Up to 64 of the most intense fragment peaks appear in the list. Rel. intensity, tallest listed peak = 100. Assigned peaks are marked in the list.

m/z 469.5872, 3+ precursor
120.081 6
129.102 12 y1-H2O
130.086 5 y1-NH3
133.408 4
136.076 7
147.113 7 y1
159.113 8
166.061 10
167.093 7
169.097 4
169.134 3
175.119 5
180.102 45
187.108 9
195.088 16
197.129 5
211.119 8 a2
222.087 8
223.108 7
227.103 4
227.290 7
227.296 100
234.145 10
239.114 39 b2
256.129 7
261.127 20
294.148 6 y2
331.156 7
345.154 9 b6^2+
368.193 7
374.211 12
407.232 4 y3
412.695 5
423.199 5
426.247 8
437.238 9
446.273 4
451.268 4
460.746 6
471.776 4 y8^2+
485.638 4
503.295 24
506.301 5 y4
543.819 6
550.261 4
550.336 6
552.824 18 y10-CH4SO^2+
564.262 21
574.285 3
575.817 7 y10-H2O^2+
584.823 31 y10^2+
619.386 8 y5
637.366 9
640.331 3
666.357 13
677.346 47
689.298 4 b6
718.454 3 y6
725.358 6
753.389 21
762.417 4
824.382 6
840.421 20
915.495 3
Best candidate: THPESHVLVLM[Oxidation]K
Confidence: high
Monoisotopic mass: 1405.7388 Da
Share of listed intensity explained: 23%
Cleavages seen: 8 of 11
Precursor neutral mass: 1405.740 Da
Stretches of unproven order: T1-H2, P3-E4, S5-H6

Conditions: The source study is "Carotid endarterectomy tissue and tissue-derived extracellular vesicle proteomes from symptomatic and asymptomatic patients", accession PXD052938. The biological source of the sample is Homo sapiens. Proteolytic enzyme: trypsin. The peptide ions were fragmented by HCD; the mass spectrometer was Orbitrap Exploris 480.